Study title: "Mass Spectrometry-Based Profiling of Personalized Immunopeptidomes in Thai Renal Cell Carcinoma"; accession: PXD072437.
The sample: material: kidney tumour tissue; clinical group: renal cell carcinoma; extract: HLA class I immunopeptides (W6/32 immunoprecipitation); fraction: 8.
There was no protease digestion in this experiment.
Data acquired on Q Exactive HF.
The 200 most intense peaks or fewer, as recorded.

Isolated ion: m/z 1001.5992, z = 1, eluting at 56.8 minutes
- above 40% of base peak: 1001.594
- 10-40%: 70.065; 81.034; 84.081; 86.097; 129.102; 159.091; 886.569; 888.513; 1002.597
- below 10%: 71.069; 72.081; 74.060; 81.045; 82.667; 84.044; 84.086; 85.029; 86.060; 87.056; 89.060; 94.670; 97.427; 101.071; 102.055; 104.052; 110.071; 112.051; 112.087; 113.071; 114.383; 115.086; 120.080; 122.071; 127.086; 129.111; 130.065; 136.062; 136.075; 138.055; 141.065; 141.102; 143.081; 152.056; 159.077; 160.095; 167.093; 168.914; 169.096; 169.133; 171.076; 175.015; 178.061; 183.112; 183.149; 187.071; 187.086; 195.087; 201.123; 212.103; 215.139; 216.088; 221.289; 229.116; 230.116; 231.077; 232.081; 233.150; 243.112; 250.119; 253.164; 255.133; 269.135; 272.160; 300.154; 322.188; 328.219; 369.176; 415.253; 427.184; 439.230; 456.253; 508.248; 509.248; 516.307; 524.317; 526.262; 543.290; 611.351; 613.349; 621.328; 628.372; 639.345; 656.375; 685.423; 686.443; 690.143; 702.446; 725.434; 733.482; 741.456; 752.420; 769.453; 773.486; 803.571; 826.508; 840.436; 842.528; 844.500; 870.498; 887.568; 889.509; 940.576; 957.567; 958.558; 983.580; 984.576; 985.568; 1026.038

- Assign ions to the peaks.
  233.150 y2+, 702.446 y6+, 886.569 y8+, 187.071 b2+, 300.154 b3+, 456.253 b4+, 543.290 b5+, 656.375 b6+, 769.453 b7+, 870.498 b8+, 215.139 y2-H2O+, 328.219 y3-H2O+, 685.423 y6-NH3+, 439.230 b4-NH3+, 526.262 b5-NH3+, 639.345 b6-NH3+, 752.420 b7-NH3+, 159.077 a2+, 272.160 a3+, 628.372 a6+, 741.456 a7+, 983.580 precursor-H2O+, 984.576 precursor-NH3+, 1001.594 precursor+, 415.253 internal SILT, 74.060 immonium T, 86.097 immonium L/I, 112.087 immonium R-NH3, 887.568 y8+ isotope, 1002.597 precursor+ isotope

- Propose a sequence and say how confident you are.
  #1 DALRSILTI	0.99

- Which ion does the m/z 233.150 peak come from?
  m/z 233.150: y2+, the last 2 residues (TI), charge 1+.

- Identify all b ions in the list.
  b2, b3, b4, b5, b6, b7 and b8.